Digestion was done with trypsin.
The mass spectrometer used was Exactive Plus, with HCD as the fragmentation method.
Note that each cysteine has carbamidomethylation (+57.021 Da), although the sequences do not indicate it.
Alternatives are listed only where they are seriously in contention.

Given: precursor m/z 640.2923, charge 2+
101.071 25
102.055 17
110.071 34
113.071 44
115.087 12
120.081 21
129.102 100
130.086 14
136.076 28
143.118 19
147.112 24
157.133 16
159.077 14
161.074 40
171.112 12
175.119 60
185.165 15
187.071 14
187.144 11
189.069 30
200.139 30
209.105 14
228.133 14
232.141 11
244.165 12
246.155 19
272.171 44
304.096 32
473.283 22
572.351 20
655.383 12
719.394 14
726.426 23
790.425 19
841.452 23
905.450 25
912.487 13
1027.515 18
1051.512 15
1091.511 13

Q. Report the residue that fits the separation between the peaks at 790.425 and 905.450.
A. The interval measures 115.025 and matches aspartate (D), residue mass 115.027.

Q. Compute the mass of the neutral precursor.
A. Neutral mass: 1278.570 Da; formula: (m/z − 1.00728) × 2.

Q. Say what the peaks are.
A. 175.119 y1, 161.074 a2, 304.096 b3, 189.069 b2, 905.450 y8, 101.071 imm. Q, 841.452 y8-CH4SO, 726.426 y7-CH4SO, 473.283 y4, 572.351 y5, 246.155 y2, 790.425 y7, 1027.515 y10-CH4SO, 1091.511 y10, 912.487 y9-CH4SO

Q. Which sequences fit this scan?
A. GMDADAM(ox)VQVAR - very high, 99%

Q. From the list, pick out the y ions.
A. y1, y2, y4, y5, y7, y8 and y10.

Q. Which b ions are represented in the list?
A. b2 and b3.